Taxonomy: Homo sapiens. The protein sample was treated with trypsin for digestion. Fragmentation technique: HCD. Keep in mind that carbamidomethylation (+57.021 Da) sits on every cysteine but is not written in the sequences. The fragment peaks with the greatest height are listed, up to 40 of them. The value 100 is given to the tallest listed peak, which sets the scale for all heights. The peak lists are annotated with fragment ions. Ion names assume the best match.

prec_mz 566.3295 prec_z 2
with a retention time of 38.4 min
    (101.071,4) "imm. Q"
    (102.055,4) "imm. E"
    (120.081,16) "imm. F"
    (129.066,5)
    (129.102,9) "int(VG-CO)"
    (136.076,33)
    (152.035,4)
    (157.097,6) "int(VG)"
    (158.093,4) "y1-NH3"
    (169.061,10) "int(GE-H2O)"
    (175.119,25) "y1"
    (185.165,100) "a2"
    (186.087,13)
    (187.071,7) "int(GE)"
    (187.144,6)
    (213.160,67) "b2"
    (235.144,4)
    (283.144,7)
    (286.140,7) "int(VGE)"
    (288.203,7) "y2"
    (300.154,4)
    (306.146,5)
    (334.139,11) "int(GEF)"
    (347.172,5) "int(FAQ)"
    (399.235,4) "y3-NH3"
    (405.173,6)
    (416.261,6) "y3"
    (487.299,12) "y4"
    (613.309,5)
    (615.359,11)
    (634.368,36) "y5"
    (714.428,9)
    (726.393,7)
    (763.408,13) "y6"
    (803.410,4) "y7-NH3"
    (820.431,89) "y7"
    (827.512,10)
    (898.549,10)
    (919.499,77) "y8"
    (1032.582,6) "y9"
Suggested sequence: VLVGEFAQIR
Est. probability: 0.99
Alternatives: none in contention
Precursor mass error: -0.3 ppm | Organism: Homo sapiens | Measured neutral mass: 1130.644 Da